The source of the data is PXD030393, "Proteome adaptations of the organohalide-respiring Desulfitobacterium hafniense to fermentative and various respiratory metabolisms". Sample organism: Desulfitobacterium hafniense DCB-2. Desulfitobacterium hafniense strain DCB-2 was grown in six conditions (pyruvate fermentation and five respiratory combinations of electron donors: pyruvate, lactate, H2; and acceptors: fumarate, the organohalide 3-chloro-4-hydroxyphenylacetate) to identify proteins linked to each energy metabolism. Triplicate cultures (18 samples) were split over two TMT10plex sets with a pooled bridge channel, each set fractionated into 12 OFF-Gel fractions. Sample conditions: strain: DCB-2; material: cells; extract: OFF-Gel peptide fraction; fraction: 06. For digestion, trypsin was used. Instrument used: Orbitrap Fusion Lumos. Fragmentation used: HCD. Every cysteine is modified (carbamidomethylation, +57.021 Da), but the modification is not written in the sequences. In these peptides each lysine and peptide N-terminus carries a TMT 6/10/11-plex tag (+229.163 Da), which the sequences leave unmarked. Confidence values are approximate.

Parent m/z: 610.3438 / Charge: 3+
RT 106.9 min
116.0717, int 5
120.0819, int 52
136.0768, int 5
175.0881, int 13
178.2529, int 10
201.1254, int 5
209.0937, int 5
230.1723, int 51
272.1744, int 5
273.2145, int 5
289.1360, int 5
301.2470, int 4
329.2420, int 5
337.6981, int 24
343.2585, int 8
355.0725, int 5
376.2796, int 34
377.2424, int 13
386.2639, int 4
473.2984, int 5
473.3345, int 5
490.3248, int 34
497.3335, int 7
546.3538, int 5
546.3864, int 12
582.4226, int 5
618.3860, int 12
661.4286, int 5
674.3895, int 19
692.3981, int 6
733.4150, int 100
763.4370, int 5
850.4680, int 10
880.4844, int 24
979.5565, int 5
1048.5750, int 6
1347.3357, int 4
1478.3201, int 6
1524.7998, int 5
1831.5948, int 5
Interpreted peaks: 376.28 -> y1 | 692.40 -> y3 | 763.44 -> y4 | 850.47 -> y5 | 377.24 -> b1 | 490.32 -> b2 | 618.39 -> b3 | 733.42 -> b4 | 880.48 -> b5 | 979.56 -> b6 | 473.30 -> y2-NH3 | 674.39 -> y3-H2O | 1048.58 -> b7-H2O | 120.08 -> F immonium | 230.17 -> tag ion
Assignment: FLQDFVSAW(+15.99)NK
Chance of being right: 75%